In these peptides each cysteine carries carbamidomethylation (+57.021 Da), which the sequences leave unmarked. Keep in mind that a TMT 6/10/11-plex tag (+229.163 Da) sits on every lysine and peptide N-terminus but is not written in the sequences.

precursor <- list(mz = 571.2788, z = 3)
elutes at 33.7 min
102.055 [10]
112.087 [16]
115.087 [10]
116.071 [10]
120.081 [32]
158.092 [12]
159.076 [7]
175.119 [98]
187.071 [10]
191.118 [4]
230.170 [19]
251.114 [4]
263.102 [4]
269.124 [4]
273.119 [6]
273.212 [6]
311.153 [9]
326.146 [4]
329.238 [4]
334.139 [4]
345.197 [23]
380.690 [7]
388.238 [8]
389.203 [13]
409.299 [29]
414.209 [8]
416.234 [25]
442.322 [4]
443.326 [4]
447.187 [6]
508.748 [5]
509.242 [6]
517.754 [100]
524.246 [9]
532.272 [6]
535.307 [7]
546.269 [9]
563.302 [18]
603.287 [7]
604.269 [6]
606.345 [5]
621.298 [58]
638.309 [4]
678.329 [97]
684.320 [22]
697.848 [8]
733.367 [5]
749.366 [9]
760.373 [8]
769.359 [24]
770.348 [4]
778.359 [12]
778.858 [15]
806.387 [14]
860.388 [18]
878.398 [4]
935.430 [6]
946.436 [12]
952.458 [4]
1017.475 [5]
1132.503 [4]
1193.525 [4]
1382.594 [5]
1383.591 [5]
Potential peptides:
1) DAFDAGERPSFDR 99%
Modifications: only the fixed ones
Molecular formula: C71[13C]4H111N20[15N]O25
Error: -1.1 ppm
Share of listed intensity explained: 80%
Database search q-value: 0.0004
Species: Rattus norvegicus
Observed mass: 1710.815 Da
Order not fixed by the main ion series: F11-D12
Assignments: {"102.055": "immonium E", "112.087": "immonium R-NH3", "120.081": "immonium F", "158.092": "y1-NH3", "159.076": "DA-CO internal", "175.119": "y1", "187.071": "DA internal", "230.170": "intact tag", "263.102": "FD internal", "273.119": "y2-NH3", "311.153": "y5(2+)", "334.139": "AFD internal", "345.197": "b1", "380.690": "y6-NH3(2+)", "388.238": "a2", "389.203": "y6(2+)", "414.209": "AGER internal", "416.234": "b2", "447.187": "PSFD internal", "508.748": "y9-H2O(2+)", "509.242": "y9-NH3(2+)", "517.754": "y9(2+)", "524.246": "y4", "535.307": "a3", "546.269": "b8(2+)", "563.302": "b3", "603.287": "y5-H2O", "604.269": "y5-NH3", "621.298": "y5", "638.309": "b10(2+)", "678.329": "b4", "684.320": "y12(2+)", "749.366": "b5", "760.373": "y6-NH3", "769.359": "b12(2+)", "806.387": "b6", "935.430": "b7", "946.436": "y8-NH3", "1017.475": "y9-NH3", "1132.503": "y10-NH3"}

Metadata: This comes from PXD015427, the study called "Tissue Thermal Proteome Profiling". The sample comes from Rattus norvegicus. Thermal proteome profiling is applied to tissues from animals dosed with the histone deacetylase inhibitor panobinostat, and to whole blood, to map proteome-wide thermal stability and organ-specific target and off-target engagement. Samples heated across a temperature range are multiplexed with TMT10 labels, so each run holds several temperature points. Enzyme used for proteolysis: trypsin. Fragmentation was carried out by HCD, with Q Exactive as the instrument.